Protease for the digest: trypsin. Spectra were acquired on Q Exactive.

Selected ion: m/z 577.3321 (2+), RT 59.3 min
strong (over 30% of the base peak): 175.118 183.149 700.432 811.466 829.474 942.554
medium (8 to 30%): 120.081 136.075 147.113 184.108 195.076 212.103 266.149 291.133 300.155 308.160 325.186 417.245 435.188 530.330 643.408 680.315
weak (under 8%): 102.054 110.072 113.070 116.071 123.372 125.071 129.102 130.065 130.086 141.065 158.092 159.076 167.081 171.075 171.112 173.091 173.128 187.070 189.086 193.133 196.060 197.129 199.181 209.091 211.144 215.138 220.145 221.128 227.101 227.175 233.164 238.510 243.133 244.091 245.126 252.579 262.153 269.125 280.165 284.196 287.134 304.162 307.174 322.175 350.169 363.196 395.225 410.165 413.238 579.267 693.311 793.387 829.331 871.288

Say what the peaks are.
829.474 → y7
700.432 → y6
175.118 → y1
942.554 → y8
811.466 → y7-H2O
183.149 → internal PI-CO
308.160 → b3-NH3
530.330 → y4
417.245 → y3
325.186 → b3
184.108 → a2
300.155 → internal IEG
643.408 → y5
195.076 → b2-NH3
212.103 → b2
211.144 → internal PI
243.133 → internal IE
215.138 → internal IE-CO
102.054 → imm E
284.196 → internal GLL
304.162 → y2
307.174 → b3-H2O
287.134 → y2-NH3
413.238 → internal IEGL
158.092 → y1-NH3
199.181 → internal LL-CO
187.070 → internal EG
159.076 → internal EG-CO
227.175 → internal LL
171.112 → internal GL

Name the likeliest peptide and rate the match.
NPIEGLLIER 99%

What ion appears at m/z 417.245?
m/z 417.245, ion y3, the last 3 residues (IER), charge 1+.

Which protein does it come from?
Uncharacterized protein (HMPREF9195_02007, A0AA87NQ10, Treponema medium), residues 160 to 169.

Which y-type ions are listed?
y1, y2, y3, y4, y5, y6, y7 and y8.

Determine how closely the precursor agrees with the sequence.
Expected m/z 577.3324; deviation -0.5 ppm.